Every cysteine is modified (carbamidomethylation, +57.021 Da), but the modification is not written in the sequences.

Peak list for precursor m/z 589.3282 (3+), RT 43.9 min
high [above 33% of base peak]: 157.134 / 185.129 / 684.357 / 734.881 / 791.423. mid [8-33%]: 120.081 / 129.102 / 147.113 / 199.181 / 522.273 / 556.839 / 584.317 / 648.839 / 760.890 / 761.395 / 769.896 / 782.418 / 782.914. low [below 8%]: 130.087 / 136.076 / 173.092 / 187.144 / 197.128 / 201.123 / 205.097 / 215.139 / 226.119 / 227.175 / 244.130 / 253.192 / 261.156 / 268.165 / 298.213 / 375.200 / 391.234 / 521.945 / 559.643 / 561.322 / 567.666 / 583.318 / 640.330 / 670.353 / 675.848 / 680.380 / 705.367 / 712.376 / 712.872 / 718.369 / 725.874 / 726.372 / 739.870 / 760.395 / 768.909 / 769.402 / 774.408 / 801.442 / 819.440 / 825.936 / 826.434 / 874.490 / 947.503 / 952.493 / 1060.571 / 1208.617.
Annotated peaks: 147.113: y1; 261.156: y2; 375.200: y3; 522.273: y4; 584.317: y9^2; 648.839: y10^2; 684.357: y11^2; 734.881: y12^2; 791.423: y13^2; 185.129: b2; 298.213: b3; 129.102: y1-H2O; 130.087: y1-NH3; 244.130: y2-NH3; 640.330: y10-NH3^2; 675.848: y11-NH3^2; 725.874: y12-H2O^2; 726.372: y12-NH3^2; 782.418: y13-H2O^2; 782.914: y13-NH3^2; 157.134: a2; 583.318: prec-H2O^3; 173.092: TA internal; 187.144: LT-CO internal; 197.128: LT-H2O internal; 199.181: LL-CO internal; 215.139: LT internal; 227.175: LL internal; 120.081: Imm-F
Rank 1: ALLTAETFRLQFNNK, 0.90
Formula: C80H128N22O23; Precursor neutral mass: 1764.963 Da; Order not shown by the fragments: A1-L2, T7-Q11

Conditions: Experimental condition: run type: standard. Which fragmentation method? HCD. Source: synthetic peptides.